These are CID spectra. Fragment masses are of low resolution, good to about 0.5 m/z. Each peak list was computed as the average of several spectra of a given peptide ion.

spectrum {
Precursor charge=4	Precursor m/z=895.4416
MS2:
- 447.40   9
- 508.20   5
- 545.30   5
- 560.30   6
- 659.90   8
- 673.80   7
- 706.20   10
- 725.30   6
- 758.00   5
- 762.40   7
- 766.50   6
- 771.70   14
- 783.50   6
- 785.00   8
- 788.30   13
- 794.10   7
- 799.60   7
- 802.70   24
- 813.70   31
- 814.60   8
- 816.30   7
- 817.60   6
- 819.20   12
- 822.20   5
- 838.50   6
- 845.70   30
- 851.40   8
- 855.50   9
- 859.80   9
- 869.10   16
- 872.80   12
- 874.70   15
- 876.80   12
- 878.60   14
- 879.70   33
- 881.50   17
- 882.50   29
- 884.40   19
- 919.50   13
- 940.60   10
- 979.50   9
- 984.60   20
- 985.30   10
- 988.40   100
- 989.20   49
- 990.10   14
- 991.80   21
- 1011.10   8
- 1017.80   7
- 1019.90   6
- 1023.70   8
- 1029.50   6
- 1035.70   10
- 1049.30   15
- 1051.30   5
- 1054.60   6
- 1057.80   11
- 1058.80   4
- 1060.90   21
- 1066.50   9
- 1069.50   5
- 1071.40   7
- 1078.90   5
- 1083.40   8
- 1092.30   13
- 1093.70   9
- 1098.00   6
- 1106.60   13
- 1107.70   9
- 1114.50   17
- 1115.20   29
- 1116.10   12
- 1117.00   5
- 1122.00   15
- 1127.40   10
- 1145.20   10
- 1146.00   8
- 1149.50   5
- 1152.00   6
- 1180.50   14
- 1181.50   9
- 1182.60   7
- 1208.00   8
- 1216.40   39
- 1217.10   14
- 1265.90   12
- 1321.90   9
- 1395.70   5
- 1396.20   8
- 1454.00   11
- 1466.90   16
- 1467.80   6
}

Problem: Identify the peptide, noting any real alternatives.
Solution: SLEANNGHDGTWIAHPGLADTAMAVFNDILGSRK - confident, 99%

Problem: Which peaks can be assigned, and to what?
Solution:
y4: 447.40
y5: 560.30
y7: 788.30
b15^2+: 802.70
b17^2+: 879.70
y8-18: 884.40
y19^2+: 988.40
b22^2+: 1115.20
b33^3+: 1145.20
b23^2+: 1180.50
b24^2+: 1216.40
b25^2+: 1265.90
b13: 1395.70
b27^2+: 1396.20
b28^2+: 1454.00
y28-18^2+ or b14: 1466.90

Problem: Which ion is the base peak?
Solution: m/z 988.40 is assigned as y19^2+, that is, the last 19 residues (PGLADTAMAVFNDILGSRK), charge 2+.

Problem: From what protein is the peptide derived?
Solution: Malate synthase A (aceB, P08997), residues 354 to 387.

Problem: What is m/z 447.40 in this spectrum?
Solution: Assignment for m/z 447.40: y4, i.e. the last 4 residues (GSRK), charge 1+.